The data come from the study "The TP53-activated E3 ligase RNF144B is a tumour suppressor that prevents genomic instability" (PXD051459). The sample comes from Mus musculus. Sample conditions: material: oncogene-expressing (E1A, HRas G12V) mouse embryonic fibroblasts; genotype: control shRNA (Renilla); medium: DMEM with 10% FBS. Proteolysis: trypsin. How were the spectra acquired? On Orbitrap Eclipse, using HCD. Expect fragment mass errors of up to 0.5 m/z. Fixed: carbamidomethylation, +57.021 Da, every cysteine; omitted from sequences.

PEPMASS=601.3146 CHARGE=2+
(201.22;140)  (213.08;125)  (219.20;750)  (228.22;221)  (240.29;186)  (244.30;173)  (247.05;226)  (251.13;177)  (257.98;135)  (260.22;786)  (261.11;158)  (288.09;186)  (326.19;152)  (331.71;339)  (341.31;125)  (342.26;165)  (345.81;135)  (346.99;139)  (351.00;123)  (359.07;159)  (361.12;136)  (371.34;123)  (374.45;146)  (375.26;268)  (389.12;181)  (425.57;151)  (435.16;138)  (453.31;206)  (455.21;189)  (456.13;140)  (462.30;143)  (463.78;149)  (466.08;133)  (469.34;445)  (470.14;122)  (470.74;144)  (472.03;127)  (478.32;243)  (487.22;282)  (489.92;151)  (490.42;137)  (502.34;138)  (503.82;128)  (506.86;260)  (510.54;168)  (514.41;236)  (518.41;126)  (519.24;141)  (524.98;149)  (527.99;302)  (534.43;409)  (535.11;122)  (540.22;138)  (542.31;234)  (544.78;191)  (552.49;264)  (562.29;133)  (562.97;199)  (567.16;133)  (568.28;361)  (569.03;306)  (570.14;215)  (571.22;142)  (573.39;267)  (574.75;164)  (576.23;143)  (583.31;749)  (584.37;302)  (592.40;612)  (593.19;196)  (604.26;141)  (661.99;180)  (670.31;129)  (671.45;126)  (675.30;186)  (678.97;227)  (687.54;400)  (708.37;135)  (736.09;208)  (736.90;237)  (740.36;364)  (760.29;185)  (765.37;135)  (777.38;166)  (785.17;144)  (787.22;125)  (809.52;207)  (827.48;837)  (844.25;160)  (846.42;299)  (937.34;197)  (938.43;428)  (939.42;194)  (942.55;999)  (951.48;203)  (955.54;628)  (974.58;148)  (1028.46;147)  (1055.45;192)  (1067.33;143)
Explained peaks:
- 260.22: y2 +LK
- 490.42: y4 +DD
- 740.36: y6 +HL
- 827.48: y7 +S
- 955.54: y8 +Q
- 527.99: y9++ +V
- 462.30: b4
- 942.55: b8
- 219.20: a2
- 375.26: b3 or y3
- 592.40: p-H2O++
Suggested sequence: FVQSHLDDLK
Est. probability: 99%
Mods: none
Precursor mass error: +0.6 ppm
Share of listed intensity explained: 25%
Species: Mus musculus
Precursor neutral mass: 1200.615 Da
Order not fixed by the main ion series: H5-L6, L9-K10